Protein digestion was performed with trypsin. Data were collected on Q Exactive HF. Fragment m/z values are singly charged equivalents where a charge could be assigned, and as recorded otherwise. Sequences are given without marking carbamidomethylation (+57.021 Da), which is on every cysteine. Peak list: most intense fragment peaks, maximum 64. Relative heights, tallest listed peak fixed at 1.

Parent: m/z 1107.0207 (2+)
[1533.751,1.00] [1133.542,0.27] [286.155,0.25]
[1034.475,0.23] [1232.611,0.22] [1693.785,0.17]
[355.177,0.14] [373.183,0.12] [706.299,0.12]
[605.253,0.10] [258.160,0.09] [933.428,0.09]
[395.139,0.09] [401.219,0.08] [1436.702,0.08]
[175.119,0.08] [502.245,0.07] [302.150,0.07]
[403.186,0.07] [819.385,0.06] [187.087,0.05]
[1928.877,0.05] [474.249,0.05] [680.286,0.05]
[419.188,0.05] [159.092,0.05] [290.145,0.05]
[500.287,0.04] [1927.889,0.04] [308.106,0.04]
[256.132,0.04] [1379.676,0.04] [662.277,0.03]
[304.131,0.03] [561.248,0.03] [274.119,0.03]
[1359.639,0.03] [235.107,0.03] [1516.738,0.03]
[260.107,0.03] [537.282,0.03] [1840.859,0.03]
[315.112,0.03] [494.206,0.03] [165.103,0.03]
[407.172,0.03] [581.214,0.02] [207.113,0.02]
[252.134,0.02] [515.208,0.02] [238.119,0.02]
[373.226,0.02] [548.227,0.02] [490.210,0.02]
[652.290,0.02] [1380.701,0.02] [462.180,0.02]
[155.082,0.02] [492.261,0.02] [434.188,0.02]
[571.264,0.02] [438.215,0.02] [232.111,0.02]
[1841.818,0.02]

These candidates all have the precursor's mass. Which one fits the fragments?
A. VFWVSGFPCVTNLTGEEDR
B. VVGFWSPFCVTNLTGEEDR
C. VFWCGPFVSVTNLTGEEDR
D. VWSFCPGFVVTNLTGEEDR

D. Totals of matched b and y ions: 10 for A, 10 for B, 10 for C and 20 for D.

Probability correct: 0.99
Annotated peaks: 155.082 is internal PG; 159.092 is imm(W); 175.119 is y1; 207.113 is internal SF-CO; 235.107 is internal SF; 258.160 is a2; 274.119 is internal WS; 286.155 is b2; 290.145 is y2; 302.150 is internal PGF; 308.106 is internal FC; 315.112 is internal CPG; 355.177 is b3-H2O; 373.183 is b3; 395.139 is internal SFC; 401.219 is internal PGFV; 419.188 is y3; 462.180 is internal FCPG; 500.287 is internal PGFVV; 502.245 is b4-H2O; 548.227 is y4; 581.214 is internal WSFC; 605.253 is y5; 652.290 is a5; 662.277 is b5-H2O; 680.286 is b5; 706.299 is y6; 819.385 is y7; 933.428 is y8; 1034.475 is y9; 1133.542 is y10; 1232.611 is y11; 1379.676 is y12; 1436.702 is y13; 1516.738 is y14-NH3; 1533.751 is y14; 1693.785 is y15; 1840.859 is y16; 1927.889 is y17; 1928.877 is y17 M+1